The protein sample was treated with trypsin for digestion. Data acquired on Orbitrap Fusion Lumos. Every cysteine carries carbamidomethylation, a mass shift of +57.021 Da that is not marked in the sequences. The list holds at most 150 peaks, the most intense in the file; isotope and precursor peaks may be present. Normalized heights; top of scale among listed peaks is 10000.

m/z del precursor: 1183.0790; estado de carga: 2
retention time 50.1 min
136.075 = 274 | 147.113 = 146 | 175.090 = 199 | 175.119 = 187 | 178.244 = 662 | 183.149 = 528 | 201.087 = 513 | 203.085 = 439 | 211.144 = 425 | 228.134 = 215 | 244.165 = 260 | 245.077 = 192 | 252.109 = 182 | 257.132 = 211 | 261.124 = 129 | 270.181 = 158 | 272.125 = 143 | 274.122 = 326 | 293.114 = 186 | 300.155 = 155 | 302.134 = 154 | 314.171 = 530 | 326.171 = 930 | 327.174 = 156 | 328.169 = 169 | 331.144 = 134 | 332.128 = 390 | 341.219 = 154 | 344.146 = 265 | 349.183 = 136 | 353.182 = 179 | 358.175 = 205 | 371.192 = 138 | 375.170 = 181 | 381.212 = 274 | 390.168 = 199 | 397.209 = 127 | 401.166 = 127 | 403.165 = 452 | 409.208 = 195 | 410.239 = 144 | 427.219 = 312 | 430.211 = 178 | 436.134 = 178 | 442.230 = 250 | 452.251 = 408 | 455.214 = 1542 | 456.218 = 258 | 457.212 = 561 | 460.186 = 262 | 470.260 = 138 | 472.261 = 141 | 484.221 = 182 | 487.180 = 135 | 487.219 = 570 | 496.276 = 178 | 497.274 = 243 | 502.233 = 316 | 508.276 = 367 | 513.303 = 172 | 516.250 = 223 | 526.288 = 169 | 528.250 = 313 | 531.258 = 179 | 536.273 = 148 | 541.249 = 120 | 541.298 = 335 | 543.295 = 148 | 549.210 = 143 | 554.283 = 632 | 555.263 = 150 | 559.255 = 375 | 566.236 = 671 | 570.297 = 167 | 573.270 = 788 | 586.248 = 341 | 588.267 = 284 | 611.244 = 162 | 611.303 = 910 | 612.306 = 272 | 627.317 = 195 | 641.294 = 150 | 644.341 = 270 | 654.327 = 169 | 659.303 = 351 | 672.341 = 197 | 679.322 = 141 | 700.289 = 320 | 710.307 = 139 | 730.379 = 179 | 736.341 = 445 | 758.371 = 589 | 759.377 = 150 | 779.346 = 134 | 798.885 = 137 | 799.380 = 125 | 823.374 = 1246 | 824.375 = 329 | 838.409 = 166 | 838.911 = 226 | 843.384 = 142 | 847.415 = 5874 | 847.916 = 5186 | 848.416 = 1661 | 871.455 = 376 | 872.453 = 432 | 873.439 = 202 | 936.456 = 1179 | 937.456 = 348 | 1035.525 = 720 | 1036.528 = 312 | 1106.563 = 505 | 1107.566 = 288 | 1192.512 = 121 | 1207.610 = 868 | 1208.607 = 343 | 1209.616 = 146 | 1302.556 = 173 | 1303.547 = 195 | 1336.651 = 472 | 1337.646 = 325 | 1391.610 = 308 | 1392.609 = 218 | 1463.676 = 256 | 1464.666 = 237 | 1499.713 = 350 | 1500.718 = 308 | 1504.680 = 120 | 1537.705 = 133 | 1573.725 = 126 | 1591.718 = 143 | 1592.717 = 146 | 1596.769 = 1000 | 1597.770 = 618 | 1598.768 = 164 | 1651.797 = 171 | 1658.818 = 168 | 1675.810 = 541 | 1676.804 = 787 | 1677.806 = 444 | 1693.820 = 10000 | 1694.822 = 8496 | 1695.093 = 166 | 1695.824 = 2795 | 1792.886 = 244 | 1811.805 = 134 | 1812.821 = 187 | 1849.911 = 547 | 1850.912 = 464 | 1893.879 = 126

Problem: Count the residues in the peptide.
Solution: A total of 23 residues.

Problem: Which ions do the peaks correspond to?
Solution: 175.12 y1 +R, 349.18 y3 +SS, 566.24 y5 +GC, 679.32 y6 +I, 736.34 y7 +G, 823.37 y8 +S, 936.46 y9 +I, 1035.53 y10 +V, 1106.56 y11 +A, 1207.61 y12 +T, 1336.65 y13 +E, 1499.71 y14 +Y, 1596.77 y15 +P, 798.89 y15(2+), 1693.82 y16 +P, 847.42 y16(2+), 1792.89 y17 +V, 1849.91 y18 +G, 203.09 b2 +AM, 274.12 b3 +A, 403.17 b4 +E, 516.25 b5 +L, 573.27 b6 +G, 672.34 b7 +V, 549.21 y5-NH3, 1675.81 y16-H2O, 1676.80 y16-NH3, 838.41 y16-H2O(2+), 555.26 b6-H2O, 654.33 b7-H2O, 175.09 a2, 375.17 a4, 644.34 a7, 201.09 int(AE), 228.13 int(GIG), 261.12 int(PY), 270.18 int(LGV), 293.11 int(YE), 300.16 int(ELG), 302.13 int(ETA), 314.17 int(AEL), 331.14 int(IGC), 332.13 int(MAE), 358.18 int(PPY), 371.19 int(AELG), 390.17 int(PYE), 487.22 int(PPYE), 588.27 int(PPYET), 659.30 int(PPYETA), 136.08 immonium Y, 799.38 y15(2+) 13C, 824.38 y8 13C, 838.91 y16-H2O(2+) 13C, 847.92 y16(2+) 13C, 848.42 y16(2+) 13C2, 937.46 y9 13C, 1036.53 y10 13C, 1107.57 y11 13C, 1208.61 y12 13C, 1209.62 y12 13C2, 1337.65 y13 13C, 1500.72 y14 13C, 1597.77 y15 13C, 1598.77 y15 13C2, 1677.81 y16-NH3 13C, 1694.82 y16 13C, 1695.82 y16 13C2, 1850.91 y18 13C

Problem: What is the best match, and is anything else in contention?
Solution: AMAELGVPPYETAVISGIGCSSR
Confidence: 0.99

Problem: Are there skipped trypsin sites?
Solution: Zero missed sites.

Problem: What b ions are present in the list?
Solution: b2, b3, b4, b5, b6 and b7.

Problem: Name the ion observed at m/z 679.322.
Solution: m/z 679.322 = y6; the last 6 residues (IGCSSR), charge 1+.

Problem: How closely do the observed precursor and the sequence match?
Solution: Expected m/z 1183.0800; deviation -0.8 ppm.